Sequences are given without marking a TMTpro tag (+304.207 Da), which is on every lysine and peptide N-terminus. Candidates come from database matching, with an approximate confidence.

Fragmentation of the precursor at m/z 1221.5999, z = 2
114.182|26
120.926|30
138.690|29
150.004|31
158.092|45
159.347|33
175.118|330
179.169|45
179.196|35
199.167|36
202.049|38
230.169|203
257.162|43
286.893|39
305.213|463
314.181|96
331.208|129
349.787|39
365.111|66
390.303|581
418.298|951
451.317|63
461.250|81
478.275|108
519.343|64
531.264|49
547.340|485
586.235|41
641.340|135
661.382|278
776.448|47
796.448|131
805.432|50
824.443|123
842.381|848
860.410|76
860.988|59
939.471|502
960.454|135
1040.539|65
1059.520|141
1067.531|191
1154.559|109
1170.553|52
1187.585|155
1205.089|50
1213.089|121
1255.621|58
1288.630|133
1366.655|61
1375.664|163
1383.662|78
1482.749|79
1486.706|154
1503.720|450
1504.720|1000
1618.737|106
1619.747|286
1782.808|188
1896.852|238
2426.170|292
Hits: {"IENYDQSTQVTW[+31.9898]YFGVR": 0.90}
Formula: C104[13C]7H161N25[15N]2O35
Monoisotopic mass: 2441.1824 Da
Mass error: +1.2 ppm
Protein match: Titin (Ttn, A2ASS6)
Protein positions: 33380-33396
Species: Mus musculus
Measured neutral mass: 2441.185 Da
Order not fixed by the main ion series: T11-W12, G15-V16
Peak assignments: 175.118: y1; 331.208: y3; 478.275: y4; 641.340: y5; 960.454: y7; 1059.520: y8; 1187.585: y9; 1288.630: y10; 1375.664: y11; 1503.720: y12; 1618.737: y13; 418.298: b1; 547.340: b2; 661.382: b3; 824.443: b4; 939.471: b5; 1067.531: b6; 1154.559: b7; 1255.621: b8; 1383.662: b9; 1482.749: b10; 158.092: y1-17; 257.162: y2-17; 314.181: y3-17; 461.250: y4-17; 842.381: y6-17; 1170.553: y9-17; 1486.706: y12-17; 1366.655: b9-17; 390.303: a1; 519.343: a2; 796.448: a4; 1213.089: parent-17^2+; 305.213: whole tag

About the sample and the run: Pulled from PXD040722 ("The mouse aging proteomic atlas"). Sample origin: Mus musculus. Sample details: strain: C57BL/6J; genotype: wild type; mixed in run: ages 6, 15, 24 and 30 months. The protease here was trypsin. Run on Orbitrap Fusion Lumos.